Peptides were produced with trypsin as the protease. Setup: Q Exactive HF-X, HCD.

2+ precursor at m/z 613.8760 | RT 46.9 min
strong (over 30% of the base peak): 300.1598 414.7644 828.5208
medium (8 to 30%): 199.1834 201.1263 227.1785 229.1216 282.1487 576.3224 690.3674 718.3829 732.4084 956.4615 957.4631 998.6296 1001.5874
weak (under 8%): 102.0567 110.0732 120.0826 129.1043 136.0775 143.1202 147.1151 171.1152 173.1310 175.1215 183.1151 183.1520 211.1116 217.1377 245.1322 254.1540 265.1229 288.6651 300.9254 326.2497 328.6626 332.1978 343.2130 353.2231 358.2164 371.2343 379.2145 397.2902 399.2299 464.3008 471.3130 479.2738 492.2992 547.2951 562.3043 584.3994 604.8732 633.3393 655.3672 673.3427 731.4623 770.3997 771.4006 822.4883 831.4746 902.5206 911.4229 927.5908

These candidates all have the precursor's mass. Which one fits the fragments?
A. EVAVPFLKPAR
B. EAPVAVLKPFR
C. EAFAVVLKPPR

(A)
How many b and y ions does each candidate match? 13 for A, 1 for B and 1 for C.

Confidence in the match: near certain
Interpreted peaks: 102.0567 a1; 120.0826 imm F; 143.1202 int(VA-28); 171.1152 int(VA); 175.1215 y1; 201.1263 a2; 211.1116 b2-18; 217.1377 int(PF-28); 229.1216 b2; 245.1322 int(PF); 282.1487 b3-18; 300.1598 b3; 343.2130 y3; 358.2164 int(PFL); 371.2343 a4; 399.2299 b4; 414.7644 y7^2+; 464.3008 y8^2+; 471.3130 y4; 584.3994 y5; 604.8732 precursor-18^2+; 731.4623 y6; 828.5208 y7; 927.5908 y8; 998.6296 y9
Apparently also in the isolation window: IIVAVVASNVSR, 2+, precursor 614.38. Ions: 227.1785 b2; 326.2497 b3; 562.3043 y5; 633.3393 y6; 732.4084 y7; 831.4746 y8; 902.5206 y9; 1001.5874 y10